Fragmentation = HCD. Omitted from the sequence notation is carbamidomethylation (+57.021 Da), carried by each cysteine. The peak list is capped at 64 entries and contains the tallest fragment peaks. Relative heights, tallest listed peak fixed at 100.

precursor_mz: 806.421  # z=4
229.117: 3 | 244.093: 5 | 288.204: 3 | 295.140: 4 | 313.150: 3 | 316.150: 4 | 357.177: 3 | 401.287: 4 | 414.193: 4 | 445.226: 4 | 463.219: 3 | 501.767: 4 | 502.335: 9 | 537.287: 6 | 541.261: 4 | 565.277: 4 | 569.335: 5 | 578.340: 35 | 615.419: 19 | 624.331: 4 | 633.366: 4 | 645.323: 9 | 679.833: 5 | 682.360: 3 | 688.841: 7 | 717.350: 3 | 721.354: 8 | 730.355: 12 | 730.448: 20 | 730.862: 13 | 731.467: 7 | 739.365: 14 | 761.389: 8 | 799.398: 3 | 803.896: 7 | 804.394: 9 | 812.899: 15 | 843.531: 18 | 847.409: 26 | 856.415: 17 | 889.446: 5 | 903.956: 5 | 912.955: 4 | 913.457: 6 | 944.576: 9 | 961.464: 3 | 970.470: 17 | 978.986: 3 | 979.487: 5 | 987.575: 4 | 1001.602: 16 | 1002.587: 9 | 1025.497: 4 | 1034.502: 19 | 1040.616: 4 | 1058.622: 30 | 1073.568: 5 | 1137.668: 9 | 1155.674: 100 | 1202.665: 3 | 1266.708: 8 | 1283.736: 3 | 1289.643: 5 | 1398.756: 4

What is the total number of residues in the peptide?
Its length is 29 residues.

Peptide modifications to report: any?
Negative.

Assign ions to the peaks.
229.117	internal LD
244.093	internal DQ
288.204	y2+
313.150	internal PGGT
316.150	internal SLD
357.177	internal LDQ
401.287	y3+
414.193	b3+
445.226	b7++
463.219	internal FSLD
501.767	b8++
502.335	y4+
537.287	b9++
541.261	internal PGGTLD
569.335	y11-H2O++
578.340	y11++
615.419	y5+
624.331	b5+
633.366	y12-H2O++
645.323	b11++
679.833	b12-H2O++
688.841	b12++
730.355	b13-H2O++
730.448	y6+
730.862	b13-H2O++ 13C
739.365	b13++
761.389	b6+
803.896	b14-H2O++
804.394	b14-H2O++ 13C
812.899	b14++
843.531	y7+
847.409	b15-H2O++
856.415	b15++
889.446	b7+
903.956	b16-H2O++
912.955	b16++
913.457	b16++ 13C
944.576	y8+
961.464	b17-H2O++
970.470	b17++
1001.602	y9+
1025.497	b18-H2O++
1034.502	b18++
1040.616	y10-H2O+
1058.622	y10+
1073.568	b9+
1137.668	y11-H2O+
1155.674	y11+
1266.708	y12-NH3+
1283.736	y12+
1289.643	b11+
1398.756	y13+

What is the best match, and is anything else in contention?
PCRPLHQLATDSTFSLDQPGGTLDLTLIR
Posterior probability: 99%

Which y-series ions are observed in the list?
y2, y3, y4, y5, y6, y7, y8, y9, y10, y11, y12 and y13.